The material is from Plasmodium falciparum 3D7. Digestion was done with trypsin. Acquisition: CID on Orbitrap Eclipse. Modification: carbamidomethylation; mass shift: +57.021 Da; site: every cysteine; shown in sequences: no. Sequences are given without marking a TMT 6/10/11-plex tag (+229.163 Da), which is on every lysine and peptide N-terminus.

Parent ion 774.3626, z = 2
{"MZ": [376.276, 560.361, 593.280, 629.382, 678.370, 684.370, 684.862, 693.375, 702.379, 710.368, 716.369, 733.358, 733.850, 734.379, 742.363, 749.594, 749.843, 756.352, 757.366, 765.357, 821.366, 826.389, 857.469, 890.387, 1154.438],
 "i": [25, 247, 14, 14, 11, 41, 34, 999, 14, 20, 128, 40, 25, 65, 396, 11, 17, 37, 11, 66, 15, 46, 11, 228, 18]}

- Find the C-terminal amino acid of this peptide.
  Residue: lysine (K).

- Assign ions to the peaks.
  y1 +K	376.28
y3 +PS	560.36
b3 +SM[Oxidation]E	593.28
b5 +NN	821.37
y4-H3PO4	629.38
y6-H3PO4	857.47
b5-CH4SO	757.37
b6-H3PO4	890.39
b8-H2O	1154.44
p-CH4SO^2	742.36
p-H2O^2	765.36

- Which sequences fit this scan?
  SM[Oxidation]ENNS[Phospho]PSK
Probability: 99%
Not ruled out: none in contention

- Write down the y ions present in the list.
  y1 and y3.